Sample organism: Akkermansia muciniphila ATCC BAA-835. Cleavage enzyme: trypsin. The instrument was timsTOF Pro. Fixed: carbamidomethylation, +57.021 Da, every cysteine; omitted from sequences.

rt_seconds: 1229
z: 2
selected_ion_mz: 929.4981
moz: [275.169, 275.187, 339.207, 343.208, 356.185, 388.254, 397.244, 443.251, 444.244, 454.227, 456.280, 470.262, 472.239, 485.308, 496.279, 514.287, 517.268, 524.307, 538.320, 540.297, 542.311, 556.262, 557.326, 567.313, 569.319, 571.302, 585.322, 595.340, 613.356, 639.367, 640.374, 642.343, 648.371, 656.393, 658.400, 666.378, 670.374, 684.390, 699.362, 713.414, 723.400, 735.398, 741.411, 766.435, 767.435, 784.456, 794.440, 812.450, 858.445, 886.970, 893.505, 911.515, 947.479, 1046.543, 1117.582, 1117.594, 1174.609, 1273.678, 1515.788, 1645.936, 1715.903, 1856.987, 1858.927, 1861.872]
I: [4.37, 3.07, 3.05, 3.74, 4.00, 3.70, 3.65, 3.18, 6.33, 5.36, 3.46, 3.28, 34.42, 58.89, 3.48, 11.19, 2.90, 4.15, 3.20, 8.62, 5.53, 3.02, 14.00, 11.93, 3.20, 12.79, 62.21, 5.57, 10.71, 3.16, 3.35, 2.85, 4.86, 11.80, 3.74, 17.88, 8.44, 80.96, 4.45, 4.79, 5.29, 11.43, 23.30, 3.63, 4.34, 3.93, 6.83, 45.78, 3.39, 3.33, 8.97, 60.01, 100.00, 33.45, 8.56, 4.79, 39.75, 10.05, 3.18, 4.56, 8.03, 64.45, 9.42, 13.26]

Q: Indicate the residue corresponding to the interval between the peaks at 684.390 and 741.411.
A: Measured gap 57.021 versus residue mass 57.021: a match to glycine (G).

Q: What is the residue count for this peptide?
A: A total of 18 residues.

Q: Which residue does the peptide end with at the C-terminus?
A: Lysine (K)

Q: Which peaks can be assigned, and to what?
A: 275.169 is y2, 388.254 is y3, 485.308 is y4, 648.371 is y5, 735.398 is y6, 947.479 is y8, 1046.543 is y9, 1117.594 is y10, 1174.609 is y11, 1273.678 is y12, 1515.788 is y14, 1715.903 is y16, 472.239 is b5, 585.322 is b6, 684.390 is b7, 741.411 is b8, 812.450 is b9, 911.515 is b10, 454.227 is b5-H2O, 567.313 is b6-H2O, 666.378 is b7-H2O, 723.400 is b8-H2O, 794.440 is b9-H2O, 893.505 is b10-H2O, 444.244 is a5, 557.326 is a6, 656.393 is a7, 713.414 is a8, 784.456 is a9, 443.251 is int(SLEL)

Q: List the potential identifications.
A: AASLELVGAVPDSYPLQK
Confidence: 0.99

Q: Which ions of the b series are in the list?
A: b5, b6, b7, b8, b9 and b10.